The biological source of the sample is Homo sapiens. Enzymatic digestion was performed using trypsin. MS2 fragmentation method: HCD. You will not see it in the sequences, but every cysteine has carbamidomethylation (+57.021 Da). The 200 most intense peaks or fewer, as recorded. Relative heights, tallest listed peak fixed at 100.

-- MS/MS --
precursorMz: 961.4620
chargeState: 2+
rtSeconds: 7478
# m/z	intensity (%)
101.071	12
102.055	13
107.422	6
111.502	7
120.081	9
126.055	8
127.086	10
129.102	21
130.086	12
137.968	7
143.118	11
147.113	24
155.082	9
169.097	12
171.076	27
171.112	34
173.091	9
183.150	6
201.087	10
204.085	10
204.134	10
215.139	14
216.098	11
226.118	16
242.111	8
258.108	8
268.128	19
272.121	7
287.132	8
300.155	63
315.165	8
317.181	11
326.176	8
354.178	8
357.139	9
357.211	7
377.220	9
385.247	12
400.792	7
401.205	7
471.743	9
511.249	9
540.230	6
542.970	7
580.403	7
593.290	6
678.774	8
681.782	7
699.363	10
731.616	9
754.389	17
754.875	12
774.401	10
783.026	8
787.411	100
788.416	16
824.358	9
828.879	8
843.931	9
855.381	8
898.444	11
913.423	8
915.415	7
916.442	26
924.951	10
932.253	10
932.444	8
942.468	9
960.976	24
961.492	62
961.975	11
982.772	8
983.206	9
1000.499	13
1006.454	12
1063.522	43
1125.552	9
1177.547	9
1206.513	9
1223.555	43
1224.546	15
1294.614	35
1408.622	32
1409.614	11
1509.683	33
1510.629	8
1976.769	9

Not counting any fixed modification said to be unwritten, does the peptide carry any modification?
Modifications to report: none.

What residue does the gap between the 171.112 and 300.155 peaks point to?
Subtraction gives 129.043, which matches the residue mass of glutamate (E) (129.043).

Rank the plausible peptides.
VAEITNACFEPANQMVK (prob. 99%)

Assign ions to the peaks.
147.113 y1 +K | 377.220 y3 +MV | 787.411 y7 | 916.442 y8 +E | 1063.522 y9 +F | 1223.555 y10 +C | 1408.622 y12 +NA | 1509.683 y13 +T | 171.112 b2 +VA | 300.155 b3 +E | 699.363 b7 | 1006.454 b9 +CF | 129.102 y1-H2O | 130.086 y1-NH3 | 898.444 y8-H2O | 1206.513 y10-NH3 | 143.118 a2 | 169.097 internal PA | 173.091 internal AE-CO | 201.087 internal AE | 215.139 internal IT | 216.098 internal TN | 287.132 internal TNA | 101.071 immonium Q | 102.055 immonium E | 120.081 immonium F | 788.416 y7 isotope | 1409.614 y12 isotope